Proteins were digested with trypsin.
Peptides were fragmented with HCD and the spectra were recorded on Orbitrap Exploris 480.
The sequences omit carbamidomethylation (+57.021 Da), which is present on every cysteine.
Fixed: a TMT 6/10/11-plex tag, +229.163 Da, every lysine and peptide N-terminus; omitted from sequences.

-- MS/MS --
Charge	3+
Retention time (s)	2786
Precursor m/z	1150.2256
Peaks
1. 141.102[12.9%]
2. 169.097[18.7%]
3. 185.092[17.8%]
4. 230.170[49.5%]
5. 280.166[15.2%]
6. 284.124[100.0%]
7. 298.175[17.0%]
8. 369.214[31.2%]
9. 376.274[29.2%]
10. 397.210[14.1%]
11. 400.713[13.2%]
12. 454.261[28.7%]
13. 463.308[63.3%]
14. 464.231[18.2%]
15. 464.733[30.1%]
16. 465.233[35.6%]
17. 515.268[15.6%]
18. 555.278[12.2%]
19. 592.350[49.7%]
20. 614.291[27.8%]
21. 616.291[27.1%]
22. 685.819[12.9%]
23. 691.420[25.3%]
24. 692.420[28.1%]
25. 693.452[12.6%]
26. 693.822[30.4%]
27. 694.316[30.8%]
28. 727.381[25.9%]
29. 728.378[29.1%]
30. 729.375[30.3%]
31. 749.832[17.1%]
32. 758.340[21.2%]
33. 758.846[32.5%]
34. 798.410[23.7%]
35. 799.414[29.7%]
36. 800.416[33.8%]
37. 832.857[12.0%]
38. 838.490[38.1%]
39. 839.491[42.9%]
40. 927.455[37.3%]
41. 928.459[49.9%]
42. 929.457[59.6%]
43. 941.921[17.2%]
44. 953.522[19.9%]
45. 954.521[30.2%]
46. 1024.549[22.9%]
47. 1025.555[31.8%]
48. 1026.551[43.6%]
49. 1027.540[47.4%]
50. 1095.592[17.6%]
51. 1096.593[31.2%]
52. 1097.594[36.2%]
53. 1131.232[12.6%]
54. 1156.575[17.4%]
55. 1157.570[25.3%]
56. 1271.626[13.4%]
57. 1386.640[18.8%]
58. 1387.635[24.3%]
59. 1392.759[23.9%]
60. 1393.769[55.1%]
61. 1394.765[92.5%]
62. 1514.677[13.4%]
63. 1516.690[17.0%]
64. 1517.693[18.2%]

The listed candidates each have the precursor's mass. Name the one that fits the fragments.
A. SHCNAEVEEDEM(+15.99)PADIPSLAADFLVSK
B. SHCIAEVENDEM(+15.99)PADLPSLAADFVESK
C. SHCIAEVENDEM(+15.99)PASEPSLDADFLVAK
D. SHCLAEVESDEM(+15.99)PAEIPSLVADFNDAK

Candidate B. Tally of matched b and y ions: 6 for A, 15 for B, 7 for C and 7 for D.

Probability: 99%
Marked peaks:
- cleaved tag, 230.170
- LPS-H2O internal, 280.166
- PAD internal, 284.124
- LPS internal, 298.175
- PSLA internal, 369.214
- y1+, 376.274
- PADL internal, 397.210
- b2+, 454.261
- y2+, 463.308
- b6++, 464.231
- PSLAAD internal, 555.278
- y3+, 592.350
- b3+, 614.291
- y4+, 691.420
- b4+, 727.381
- b5+, 798.410
- y5+, 838.490
- b6+, 927.455
- y6+, 953.522
- y7+, 1024.549
- y8+, 1095.592
- y11+, 1392.759